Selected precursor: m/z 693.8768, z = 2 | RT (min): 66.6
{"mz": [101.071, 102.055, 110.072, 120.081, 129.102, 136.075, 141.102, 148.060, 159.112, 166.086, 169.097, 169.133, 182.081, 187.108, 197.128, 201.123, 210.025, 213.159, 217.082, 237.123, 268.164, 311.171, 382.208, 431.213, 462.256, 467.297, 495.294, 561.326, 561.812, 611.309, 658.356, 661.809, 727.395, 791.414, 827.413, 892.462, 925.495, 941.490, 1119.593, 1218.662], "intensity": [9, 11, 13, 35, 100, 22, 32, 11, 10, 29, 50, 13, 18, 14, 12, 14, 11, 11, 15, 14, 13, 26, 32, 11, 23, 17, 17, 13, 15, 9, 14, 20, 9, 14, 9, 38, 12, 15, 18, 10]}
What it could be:
#1 APVNITTEVKSVE (confidence 0.99)
Modified residues: none
Error: -0.8 ppm
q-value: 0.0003
Precursor neutral mass: 1385.739 Da
Specificity: one end was not made by the enzyme
Order taken from the database: T7-E8, K10-V12
Assignments: 102.055 [Imm-E] | 141.102 [a2] | 148.060 [y1] | 159.112 [int. SV-CO] | 169.097 [b2] | 169.133 [int. PV-CO] | 187.108 [int. SV] | 197.128 [int. PV] | 268.164 [b3] | 311.171 [int. PVN] | 382.208 [b4] | 431.213 [int. TTEV] | 462.256 [y4] | 467.297 [a5] | 495.294 [b5] | 561.326 [y5] | 561.812 [b11-H2O++] | 658.356 [y12++] | 791.414 [y7] | 892.462 [y8] | 925.495 [b9] | 1119.593 [y10] | 1218.662 [y11]

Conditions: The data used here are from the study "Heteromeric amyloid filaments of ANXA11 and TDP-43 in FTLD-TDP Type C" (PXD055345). The sample is from Homo sapiens. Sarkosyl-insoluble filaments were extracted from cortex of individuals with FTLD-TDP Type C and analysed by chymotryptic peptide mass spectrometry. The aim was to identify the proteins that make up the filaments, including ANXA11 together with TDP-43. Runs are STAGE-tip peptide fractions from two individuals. Sample details: material: prefrontal cortex, sarkosyl-insoluble filament extract; clinical group: FTLD-TDP type C; extract: sarkosyl-insoluble, chymotrypsin digest; fraction: 2. The enzyme used for digestion was chymotrypsin. Instrument: Q Exactive Plus (fragmentation by HCD).